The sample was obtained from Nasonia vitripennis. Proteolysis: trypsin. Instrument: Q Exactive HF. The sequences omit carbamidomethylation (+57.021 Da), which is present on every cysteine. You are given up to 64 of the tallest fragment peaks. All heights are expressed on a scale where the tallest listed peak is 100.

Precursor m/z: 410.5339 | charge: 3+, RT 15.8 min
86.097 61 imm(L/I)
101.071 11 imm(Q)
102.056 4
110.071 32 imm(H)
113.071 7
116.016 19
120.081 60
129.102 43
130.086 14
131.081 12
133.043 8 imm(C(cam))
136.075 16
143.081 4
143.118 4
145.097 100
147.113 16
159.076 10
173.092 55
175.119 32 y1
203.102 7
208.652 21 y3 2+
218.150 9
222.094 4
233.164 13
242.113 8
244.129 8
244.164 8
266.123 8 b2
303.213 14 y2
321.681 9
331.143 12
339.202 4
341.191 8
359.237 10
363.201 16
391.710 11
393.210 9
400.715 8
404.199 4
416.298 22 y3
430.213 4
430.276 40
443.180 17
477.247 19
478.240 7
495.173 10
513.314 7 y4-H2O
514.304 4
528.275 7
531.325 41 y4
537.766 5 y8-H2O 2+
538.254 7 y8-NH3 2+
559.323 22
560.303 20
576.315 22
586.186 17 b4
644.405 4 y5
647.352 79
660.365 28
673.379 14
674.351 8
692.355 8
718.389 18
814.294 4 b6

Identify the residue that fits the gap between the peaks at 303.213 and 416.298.
The distance between the peaks is 113.085, which fits the residue mass of leucine or isoleucine (L/I), 113.084.

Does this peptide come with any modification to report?
No reportable modification.

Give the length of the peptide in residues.
Length: 9 residues.

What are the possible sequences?
HQCCIDLKR
Confidence: 99%

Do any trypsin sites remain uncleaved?
After K8; 1 in total.

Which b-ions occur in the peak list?
b2, b4 and b6.